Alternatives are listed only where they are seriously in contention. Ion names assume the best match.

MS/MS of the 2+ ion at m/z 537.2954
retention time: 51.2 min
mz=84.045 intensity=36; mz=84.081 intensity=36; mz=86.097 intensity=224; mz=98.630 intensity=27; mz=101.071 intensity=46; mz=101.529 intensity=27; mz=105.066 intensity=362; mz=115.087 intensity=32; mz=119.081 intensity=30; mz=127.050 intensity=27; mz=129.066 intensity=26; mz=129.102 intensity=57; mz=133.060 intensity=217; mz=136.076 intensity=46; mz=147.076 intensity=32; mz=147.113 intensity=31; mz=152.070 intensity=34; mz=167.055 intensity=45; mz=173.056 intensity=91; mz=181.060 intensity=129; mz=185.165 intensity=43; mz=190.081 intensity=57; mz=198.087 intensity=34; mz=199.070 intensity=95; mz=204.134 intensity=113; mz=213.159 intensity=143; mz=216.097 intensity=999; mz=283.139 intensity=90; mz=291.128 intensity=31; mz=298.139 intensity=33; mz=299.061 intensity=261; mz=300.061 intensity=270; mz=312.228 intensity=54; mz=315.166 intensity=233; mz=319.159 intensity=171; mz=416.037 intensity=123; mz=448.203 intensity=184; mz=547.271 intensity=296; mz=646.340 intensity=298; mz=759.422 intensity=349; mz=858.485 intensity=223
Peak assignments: 84.045 immonium E-H2O, 84.081 immonium K-NH3, 86.097 immonium L/I, 101.071 immonium Q, 129.102 y1-H2O, 147.113 y1, 173.056 int DG, 185.165 int VL-CO, 198.087 b2-H2O, 199.070 b2-NH3, 204.134 y2, 213.159 int VL, 216.097 b2, 298.139 b3-NH3, 312.228 int VLV, 315.166 b3, 319.159 y3, 448.203 y4, 547.271 y5, 646.340 y6, 759.422 y7, 858.485 y8
Likeliest peptide: SQVLVVEDGK (prob. 99%)
PTMs: none
Elemental formula: C46H80N12O17
Monoisotopic mass: 1072.5764 Da
Bond coverage: 8 of 9
From protein: ABC transporter domain-containing protein (CHLRE_01g034950v5, A0A2K3E754)
Residues: 705-714
Protein's organism: Chlamydomonas reinhardtii
Residues whose order the peaks leave open: S1-Q2

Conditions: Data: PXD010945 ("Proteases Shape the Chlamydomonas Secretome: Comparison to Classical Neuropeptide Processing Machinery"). Material from Chlamydomonas reinhardtii was analysed. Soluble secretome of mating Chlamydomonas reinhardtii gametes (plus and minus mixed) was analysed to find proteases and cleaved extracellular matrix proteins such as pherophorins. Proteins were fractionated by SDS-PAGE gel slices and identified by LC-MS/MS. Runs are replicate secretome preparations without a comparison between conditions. Recorded for this sample: material: soluble secretome of mating gametes; extract: SDS-PAGE gel slice, tryptic digest. Digestion: trypsin. For these measurements the instrument was Orbitrap Fusion.